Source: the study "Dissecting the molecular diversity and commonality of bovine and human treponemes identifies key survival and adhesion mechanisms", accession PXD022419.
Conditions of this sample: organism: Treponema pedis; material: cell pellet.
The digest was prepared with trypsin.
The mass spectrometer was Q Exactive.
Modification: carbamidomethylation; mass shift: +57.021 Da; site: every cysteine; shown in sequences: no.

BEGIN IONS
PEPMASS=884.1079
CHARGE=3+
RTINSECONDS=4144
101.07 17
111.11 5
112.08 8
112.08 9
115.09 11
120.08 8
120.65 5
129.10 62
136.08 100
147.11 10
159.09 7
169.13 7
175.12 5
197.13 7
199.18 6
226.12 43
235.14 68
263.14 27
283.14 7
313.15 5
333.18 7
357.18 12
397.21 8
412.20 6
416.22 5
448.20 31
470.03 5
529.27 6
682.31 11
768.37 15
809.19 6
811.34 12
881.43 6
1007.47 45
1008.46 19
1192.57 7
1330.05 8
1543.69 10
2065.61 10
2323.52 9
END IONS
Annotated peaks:
  101.07 Q immonium
  129.10 y1-H2O
  136.08 Y immonium
  147.11 y1
  159.09 W immonium
  169.13 int(PV-CO)
  197.13 int(PV)
  226.12 int(PQ)
  235.14 a2
  263.14 b2
  313.15 int(SPQ)
  333.18 y3
  357.18 int(LQD)
  397.21 int(PVEA)
  412.20 int(PQW)
  448.20 y4
  682.31 y6
  811.34 y7
  1007.47 y9
  1192.57 y11
Proposed peptide: YVSPQWLQDLIDGKPVEAYN[Deamidated]GEK
How sure: high
Precursor mass error: +2.1 ppm | Share of listed intensity explained: 75% | Protein match: Rhodanese domain-containing protein (TPE_1769, S6A0L5) | Neutral mass: 2649.302 Da | Order not fixed by the main ion series: Y1-V2, S3-D12, G13-K14, P15-V16, A18-Y19, G21-E22